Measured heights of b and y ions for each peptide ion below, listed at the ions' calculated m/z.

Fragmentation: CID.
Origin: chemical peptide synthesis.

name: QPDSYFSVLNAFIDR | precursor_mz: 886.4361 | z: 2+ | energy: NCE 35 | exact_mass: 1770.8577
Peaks
290.146;10.5 "y2+"
403.230;15.8 "y3+"
550.298;47.4 "y4+"
621.336;31.6 "y5+"
735.378;68.4 "y6+"
822.407;5.3 "y14++"
848.462;100.0 "y7+"
947.531;26.3 "y8+"
1034.563;73.7 "y9+"
1181.631;68.4 "y10+"
END

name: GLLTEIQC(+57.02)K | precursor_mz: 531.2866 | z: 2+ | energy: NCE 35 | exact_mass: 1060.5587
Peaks
171.113;7.0 "b2+"
284.197;19.0 "b3+"
307.143;19.0 "y2+"
339.168;1.0 "y5++"
385.245;21.0 "b4+"
389.692;3.0 "y6++"
435.202;32.0 "y3+"
446.234;86.0 "y7++"
502.776;58.0 "y8++"
514.287;40.0 "b5+"
548.286;48.0 "y4+"
627.371;24.0 "b6+"
677.329;45.0 "y5+"
755.430;15.0 "b7+"
778.376;100.0 "y6+"
891.460;24.0 "y7+"
915.460;28.0 "b8+"
END

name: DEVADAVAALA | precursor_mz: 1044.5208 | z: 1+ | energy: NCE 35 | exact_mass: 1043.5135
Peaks
601.246;1.0 "b6+"
700.315;5.0 "b7+"
771.352;6.0 "b8+"
842.389;34.0 "b9+"
955.473;100.0 "b10+"
END

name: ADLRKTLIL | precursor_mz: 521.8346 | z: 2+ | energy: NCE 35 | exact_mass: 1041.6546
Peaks
187.071;1.0 "b2+"
245.186;2.0 "y2+"
372.261;1.0 "y6++"
399.745;2.0 "b7++"
428.803;100.0 "y7++"
456.257;24.0 "b4+"
584.352;1.0 "b5+"
798.483;4.0 "b7+"
END

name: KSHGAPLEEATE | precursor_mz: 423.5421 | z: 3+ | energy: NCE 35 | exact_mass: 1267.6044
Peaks
148.060;19.0 "y1+"
241.130;10.0 "b5++"
249.108;10.0 "y2+"
289.656;2.0 "b6++"
320.145;6.0 "y3+"
346.198;3.0 "b7++"
353.193;2.0 "b3+"
410.719;4.0 "b8++"
475.241;6.0 "b9++"
481.252;10.0 "b5+"
510.759;31.0 "b10++"
561.283;100.0 "b11++"
570.762;1.0 "y11++"
END

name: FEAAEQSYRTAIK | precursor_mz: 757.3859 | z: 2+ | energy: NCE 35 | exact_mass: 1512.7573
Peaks
260.197;10.0 "y2+"
277.118;18.0 "b2+"
331.234;4.0 "y3+"
348.155;15.0 "b3+"
419.193;5.0 "b4+"
432.282;8.0 "y4+"
483.772;4.0 "y8++"
541.749;6.0 "b9++"
548.235;9.0 "b5+"
583.812;24.0 "y10++"
588.383;16.0 "y5+"
592.273;14.0 "b10++"
619.330;100.0 "y11++"
627.791;8.0 "b11++"
676.294;5.0 "b6+"
683.852;11.0 "y12++"
751.446;7.0 "y6+"
763.326;2.0 "b7+"
838.478;33.0 "y7+"
926.389;2.0 "b8+"
966.537;38.0 "y8+"
1082.490;13.0 "b9+"
1095.579;25.0 "y9+"
1166.616;13.0 "y10+"
1183.538;7.0 "b10+"
1237.654;20.0 "y11+"
1254.575;45.0 "b11+"
1367.659;58.0 "b12+"
END

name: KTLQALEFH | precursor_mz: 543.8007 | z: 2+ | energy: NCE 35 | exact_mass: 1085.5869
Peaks
156.077;11.9 "y1+"
273.140;2.4 "y4++"
303.145;42.8 "y2+"
343.234;4.8 "b3+"
372.687;9.5 "y6++"
429.229;9.5 "y7++"
432.188;26.2 "y3+"
466.266;100.0 "b8++"
479.753;28.6 "y8++"
616.309;16.7 "y5+"
655.414;19.0 "b6+"
744.367;11.9 "y6+"
784.456;61.9 "b7+"
857.452;35.7 "y7+"
931.525;52.4 "b8+"
958.499;59.5 "y8+"
END

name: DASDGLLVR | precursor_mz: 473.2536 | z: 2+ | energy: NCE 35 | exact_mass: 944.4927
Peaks
175.119;16.0 "y1+"
187.071;24.0 "b2+"
274.187;44.0 "y2+"
336.706;1.0 "y6++"
380.222;11.0 "y7++"
387.271;59.0 "y3+"
389.130;28.0 "b4+"
415.740;5.0 "y8++"
446.152;5.0 "b5+"
500.355;14.0 "y4+"
557.377;58.0 "y5+"
559.236;24.0 "b6+"
672.404;58.0 "y6+"
759.436;100.0 "y7+"
771.388;20.0 "b8+"
END